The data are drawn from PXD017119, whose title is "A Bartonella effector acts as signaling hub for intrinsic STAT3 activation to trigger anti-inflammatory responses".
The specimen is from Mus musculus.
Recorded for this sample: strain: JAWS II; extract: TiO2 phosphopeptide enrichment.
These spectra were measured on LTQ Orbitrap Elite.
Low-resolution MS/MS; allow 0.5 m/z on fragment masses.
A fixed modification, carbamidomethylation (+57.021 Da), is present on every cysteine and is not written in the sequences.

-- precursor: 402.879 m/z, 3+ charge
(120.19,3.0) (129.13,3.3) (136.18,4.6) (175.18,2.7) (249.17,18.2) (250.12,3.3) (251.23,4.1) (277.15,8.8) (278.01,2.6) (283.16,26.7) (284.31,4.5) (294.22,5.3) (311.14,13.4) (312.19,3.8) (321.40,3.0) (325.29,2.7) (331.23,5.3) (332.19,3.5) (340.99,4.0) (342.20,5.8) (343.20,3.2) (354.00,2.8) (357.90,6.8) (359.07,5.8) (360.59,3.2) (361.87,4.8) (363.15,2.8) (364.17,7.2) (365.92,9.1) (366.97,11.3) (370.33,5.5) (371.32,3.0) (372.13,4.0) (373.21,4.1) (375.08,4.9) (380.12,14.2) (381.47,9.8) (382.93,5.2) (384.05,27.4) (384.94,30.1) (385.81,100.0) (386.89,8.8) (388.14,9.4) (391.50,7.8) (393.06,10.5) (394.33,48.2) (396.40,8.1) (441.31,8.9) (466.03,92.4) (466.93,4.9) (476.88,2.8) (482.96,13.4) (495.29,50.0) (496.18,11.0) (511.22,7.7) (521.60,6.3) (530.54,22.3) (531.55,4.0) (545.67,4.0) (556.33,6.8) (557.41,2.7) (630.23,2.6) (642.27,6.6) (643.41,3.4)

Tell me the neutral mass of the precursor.
1205.615 Da [(m/z − 1.00728) × 3].

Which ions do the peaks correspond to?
{"b4²⁺ or b5-H3PO4²⁺": 283.16, "b6-H3PO4²⁺": 331.23, "b6²⁺": 380.12, "b8²⁺": 466.03, "y6": 642.27, "y6+i": 643.41}

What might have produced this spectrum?
#1 S(+79.97)IKRPPTAEK (prob. 90%)

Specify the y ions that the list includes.
y6.

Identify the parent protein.
Echinoderm microtubule-associated protein-like 4 (Eml4, Q3UMY5), residues 171 to 180.

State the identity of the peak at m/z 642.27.
m/z 642.27, ion y6, the last 6 residues (PPTAEK), charge 1+.

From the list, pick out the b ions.
b6 and b8.